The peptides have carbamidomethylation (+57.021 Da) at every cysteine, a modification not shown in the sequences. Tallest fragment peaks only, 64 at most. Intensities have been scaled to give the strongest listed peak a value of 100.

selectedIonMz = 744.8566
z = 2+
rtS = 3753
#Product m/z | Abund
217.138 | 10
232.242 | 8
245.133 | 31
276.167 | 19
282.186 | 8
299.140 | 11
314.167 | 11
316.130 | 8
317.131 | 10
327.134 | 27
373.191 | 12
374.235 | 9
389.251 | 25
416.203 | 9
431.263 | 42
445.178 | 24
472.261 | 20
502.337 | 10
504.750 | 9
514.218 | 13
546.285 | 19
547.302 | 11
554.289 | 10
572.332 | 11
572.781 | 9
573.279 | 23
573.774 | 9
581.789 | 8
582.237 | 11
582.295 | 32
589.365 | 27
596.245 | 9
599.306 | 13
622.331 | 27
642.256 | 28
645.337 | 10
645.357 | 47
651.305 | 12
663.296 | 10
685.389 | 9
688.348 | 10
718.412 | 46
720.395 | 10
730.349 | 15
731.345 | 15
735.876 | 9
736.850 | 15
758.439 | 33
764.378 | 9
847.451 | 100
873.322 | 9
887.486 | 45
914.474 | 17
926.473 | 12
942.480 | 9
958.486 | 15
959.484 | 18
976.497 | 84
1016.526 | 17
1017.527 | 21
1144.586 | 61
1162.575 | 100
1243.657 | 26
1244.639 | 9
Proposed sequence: YYWEEESLLTR (prob. 99%)
Error: +3.6 ppm; Matched intensity: 41%; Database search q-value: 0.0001; Observed mass: 1487.699 Da; Residues whose order the peaks leave open: T10-R11
Ion assignments: 847.451: y7; 1162.575: y9; 976.497: y8; 718.412: y6; 642.256: b4; 327.134: b2; 589.365: y5; 389.251: y3; 573.279: y9-NH3 2+; 276.167: y2; 959.484: y8-H2O isotope; 958.486: y8-H2O; 299.140: a2; 502.337: y4; 572.781: y9-H2O 2+; 316.130: internal WE; 581.789: y9 2+
Probably mixed in: LMVGAEEIVDGNLK (2+), giving 245.133: b2; 431.263: y4; 472.261: b5; 546.285: y5; 645.357: y6; 730.349: b7; 758.439: y7; 887.486: y8; 1016.526: y9; 1144.586: y11; 1243.657: y12

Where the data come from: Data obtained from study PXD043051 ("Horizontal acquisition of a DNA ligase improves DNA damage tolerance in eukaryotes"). This one is from Adineta vaga. Sample details: material: whole animal soluble protein extract. Digestion: trypsin. The data come from timsTOF Pro.